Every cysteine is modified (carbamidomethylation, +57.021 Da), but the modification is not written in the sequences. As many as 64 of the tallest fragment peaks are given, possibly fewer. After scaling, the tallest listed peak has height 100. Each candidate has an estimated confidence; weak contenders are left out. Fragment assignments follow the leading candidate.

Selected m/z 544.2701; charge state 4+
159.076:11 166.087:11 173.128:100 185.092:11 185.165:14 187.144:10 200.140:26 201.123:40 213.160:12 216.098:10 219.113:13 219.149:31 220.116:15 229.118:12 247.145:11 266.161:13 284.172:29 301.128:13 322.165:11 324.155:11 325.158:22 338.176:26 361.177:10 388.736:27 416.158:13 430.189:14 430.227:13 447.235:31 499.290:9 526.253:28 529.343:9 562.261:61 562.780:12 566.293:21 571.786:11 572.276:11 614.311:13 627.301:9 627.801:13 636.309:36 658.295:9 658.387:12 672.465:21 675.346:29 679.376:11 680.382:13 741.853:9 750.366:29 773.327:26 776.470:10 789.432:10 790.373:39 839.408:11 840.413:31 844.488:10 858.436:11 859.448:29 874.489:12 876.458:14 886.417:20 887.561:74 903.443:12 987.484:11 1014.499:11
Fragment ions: 284.17 y2 +HK; 447.24 y3 +Y; 562.26 y4 +D; 675.35 y5 +I; 338.18 y5^2+; 790.37 y6 +D; 903.44 y7 +L; 430.23 y10^3+ +KQE; 200.14 b2 +KA; 430.19 b4 +DD; 658.30 b6 +LD; 773.33 b7 +D; 886.42 b8 +L; 1014.50 b9 +K; 571.79 b10^2+ +Q; 636.31 b11^2+ +E; 750.37 b13^2+ +LD; 266.16 y2-18; 572.28 y9-17^2+; 526.25 b5-17; 562.78 b10-18^2+; 627.30 b11-18^2+; 627.80 b11-17^2+; 741.85 b13-17^2+; 201.12 int(DL-28); 229.12 int(DL); 301.13 int(YH); 416.16 int(DYH); 499.29 int(LKQE)
Potential peptides:
1. KADDLDDLKQELDIDYHK - firm, 99%
Chemical formula: C94H148N24O35 | Precursor error: -1.2 ppm | Intensity explained: 48% | Taxon: Psylliodes chrysocephalus | Order not fixed by the main ion series: K1-A2, L5-D6, H17-K18

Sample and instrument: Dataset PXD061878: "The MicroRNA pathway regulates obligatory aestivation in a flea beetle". Derived from Psylliodes chrysocephalus. Experimental condition: material: whole body, adult females (pool of 4). Proteins were proteolysed with trypsin. Spectra were recorded on Q Exactive using HCD fragmentation.